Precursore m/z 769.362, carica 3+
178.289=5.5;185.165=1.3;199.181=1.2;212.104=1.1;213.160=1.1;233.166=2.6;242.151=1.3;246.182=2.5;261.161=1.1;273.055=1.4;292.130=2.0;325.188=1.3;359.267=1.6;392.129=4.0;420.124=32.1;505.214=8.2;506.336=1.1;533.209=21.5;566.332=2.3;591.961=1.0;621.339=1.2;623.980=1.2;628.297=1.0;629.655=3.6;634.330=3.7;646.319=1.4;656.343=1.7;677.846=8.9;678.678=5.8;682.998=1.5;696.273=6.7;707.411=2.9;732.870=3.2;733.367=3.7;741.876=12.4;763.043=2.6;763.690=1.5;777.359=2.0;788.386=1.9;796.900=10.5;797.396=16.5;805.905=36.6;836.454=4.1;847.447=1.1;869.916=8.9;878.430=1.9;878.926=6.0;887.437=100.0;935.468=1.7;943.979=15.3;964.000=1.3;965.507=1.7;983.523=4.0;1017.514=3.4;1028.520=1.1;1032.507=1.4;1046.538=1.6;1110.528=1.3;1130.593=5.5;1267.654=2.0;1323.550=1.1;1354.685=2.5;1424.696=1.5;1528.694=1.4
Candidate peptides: {"C[Pyro-carbamidomethyl]EFLYQQSHFFENSFLVK": "75%"}
Measured neutral mass: 2305.064 Da
Annotated peaks:
mz,ion
185.165,int. LV-CO
213.160,int. LV
233.166,int. FL-CO
246.182,y(2)
261.161,int. FL
273.055,b(2)
292.130,int. YQ
359.267,y(3)
392.129,a(3)
420.124,b(3)
505.214,a(4)
506.336,y(4)
533.209,b(4)
629.655,y(15) 3+
634.330,y(10) 2+
677.846,y(11) 2+
678.678,y(16) 3+
696.273,b(5)
707.411,y(6)
732.870,y(12)-H2O 2+
733.367,y(12)-NH3 2+
741.876,y(12) 2+
763.690,prec-NH3 3+
796.900,y(13)-H2O 2+
797.396,y(13)-NH3 2+
805.905,y(13) 2+
836.454,y(7)
878.430,y(14)-H2O 2+
878.926,y(14)-NH3 2+
887.437,y(14) 2+
935.468,y(15)-NH3 2+
943.979,y(15) 2+
965.507,y(8)-H2O
983.523,y(8)
1017.514,y(16) 2+
1130.593,y(9)
1267.654,y(10)
1323.550,b(10)
1354.685,y(11)

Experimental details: Sample species: Escherichia coli. Recorded for this sample: fraction: peptide SEC fraction 8. Peptides were produced with trypsin as the protease. The instrument in this experiment was Orbitrap Fusion Lumos; ions were fragmented by HCD.